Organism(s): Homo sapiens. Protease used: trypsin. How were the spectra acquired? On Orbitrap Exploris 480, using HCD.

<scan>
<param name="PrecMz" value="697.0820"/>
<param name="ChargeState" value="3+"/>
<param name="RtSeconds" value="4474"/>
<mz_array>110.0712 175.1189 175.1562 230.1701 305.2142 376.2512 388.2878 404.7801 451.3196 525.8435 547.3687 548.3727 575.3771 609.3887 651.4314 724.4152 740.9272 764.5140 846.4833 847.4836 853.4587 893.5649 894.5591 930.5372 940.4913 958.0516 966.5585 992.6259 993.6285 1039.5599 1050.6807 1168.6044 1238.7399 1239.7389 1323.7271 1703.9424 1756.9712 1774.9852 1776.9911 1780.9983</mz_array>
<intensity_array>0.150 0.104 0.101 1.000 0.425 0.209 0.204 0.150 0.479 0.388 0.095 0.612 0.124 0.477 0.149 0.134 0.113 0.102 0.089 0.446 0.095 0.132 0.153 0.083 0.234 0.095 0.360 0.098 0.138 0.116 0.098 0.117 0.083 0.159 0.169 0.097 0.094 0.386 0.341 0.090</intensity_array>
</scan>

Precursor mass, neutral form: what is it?
In daltons, 2088.224, from (m/z − 1.00728) × 3.

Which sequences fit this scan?
[TMTpro]-AK[TMTpro]IEVSEDGTK[TMTpro]
Probability correct: 99%

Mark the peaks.
y1	451.3196
y3	609.3887
cleaved tag	305.2142
b4++	525.8435
y6	940.4913
b1	376.2512
b2++	404.7801
y4	724.4152
b5++	575.3771
y8	1168.6044
y7	1039.5599
b8++	740.9272
b4	1050.6807
y5	853.4587

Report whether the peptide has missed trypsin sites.
Missed cleavage count: 1; located after K2.

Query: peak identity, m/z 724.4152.
The peak at m/z 724.4152 is assigned to y4, which represents the last 4 residues (DGTK), charge 1+.